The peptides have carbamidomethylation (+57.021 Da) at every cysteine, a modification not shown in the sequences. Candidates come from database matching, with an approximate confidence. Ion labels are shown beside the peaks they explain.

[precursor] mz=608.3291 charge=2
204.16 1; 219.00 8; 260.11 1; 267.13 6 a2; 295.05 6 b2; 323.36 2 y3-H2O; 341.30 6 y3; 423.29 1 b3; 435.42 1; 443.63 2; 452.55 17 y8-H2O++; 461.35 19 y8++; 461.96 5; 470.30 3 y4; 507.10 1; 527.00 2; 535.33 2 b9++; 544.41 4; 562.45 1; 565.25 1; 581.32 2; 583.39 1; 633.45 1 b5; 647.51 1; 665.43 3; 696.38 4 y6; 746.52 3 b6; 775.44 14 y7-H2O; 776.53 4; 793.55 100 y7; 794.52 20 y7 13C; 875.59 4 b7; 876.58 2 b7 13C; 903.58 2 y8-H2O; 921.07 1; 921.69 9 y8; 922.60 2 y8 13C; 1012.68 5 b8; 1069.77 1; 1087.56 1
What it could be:
  YMKPLIEHGK (prob. 0.99)
Molecular formula: C56H90N14O14S | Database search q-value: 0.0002 | Source protein: DNA topoisomerase 4 subunit B (parE, Q59192) | Residues: 521-530

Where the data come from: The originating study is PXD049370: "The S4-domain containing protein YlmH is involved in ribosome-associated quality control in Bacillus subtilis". Species: Bacillus subtilis subsp. subtilis str. 168. Recorded for this sample: strain: 168; material: cells; medium: LB; extract: anti-FLAG affinity pull-down, in-gel tryptic digest. The proteins had been digested by trypsin. The mass spectrometer used for acquisition was Q Exactive Plus. Expect fragment mass errors of up to 0.5 m/z.